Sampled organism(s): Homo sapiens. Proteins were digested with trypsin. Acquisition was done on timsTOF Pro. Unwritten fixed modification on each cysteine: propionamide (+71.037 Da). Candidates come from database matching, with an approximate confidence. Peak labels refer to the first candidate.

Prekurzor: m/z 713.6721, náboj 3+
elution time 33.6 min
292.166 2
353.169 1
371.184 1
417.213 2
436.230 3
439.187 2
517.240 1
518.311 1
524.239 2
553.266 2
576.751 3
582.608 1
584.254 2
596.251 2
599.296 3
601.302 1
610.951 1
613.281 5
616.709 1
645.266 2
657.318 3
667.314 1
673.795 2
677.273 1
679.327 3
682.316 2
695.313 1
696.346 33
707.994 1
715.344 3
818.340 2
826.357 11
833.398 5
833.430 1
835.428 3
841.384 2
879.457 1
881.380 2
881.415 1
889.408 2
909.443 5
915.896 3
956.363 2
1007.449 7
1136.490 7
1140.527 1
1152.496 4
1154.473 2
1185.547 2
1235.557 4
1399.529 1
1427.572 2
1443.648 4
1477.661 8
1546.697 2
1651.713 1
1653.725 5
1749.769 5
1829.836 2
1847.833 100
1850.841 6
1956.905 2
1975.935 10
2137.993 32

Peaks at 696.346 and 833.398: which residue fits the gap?
The gap amounts to 137.052; the matching residue is histidine (H) at residue mass 137.059.

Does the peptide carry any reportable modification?
Nope.

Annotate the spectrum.
436.230 y3
599.296 y4
696.346 y5
833.398 y6
417.213 y6 2+
1007.449 y7
1136.490 y8
1235.557 y9
682.316 y10 2+
1477.661 y11
1651.713 y12
826.357 y12 2+
1847.833 y14
1975.935 y15
292.166 b2
1443.648 b11
1850.841 b14
679.327 y5-NH3
673.795 y10-NH3 2+
1829.836 y14-H2O
915.896 y14-NH3 2+
707.994 precursor-NH3 3+
613.281 int. PVCNQ

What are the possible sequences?
YKPVCNQVECHPYFNR
Certainty: firm, 99%

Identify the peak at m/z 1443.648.
m/z 1443.648, ion b11, the first 11 residues (YKPVCNQVECH), charge 1+.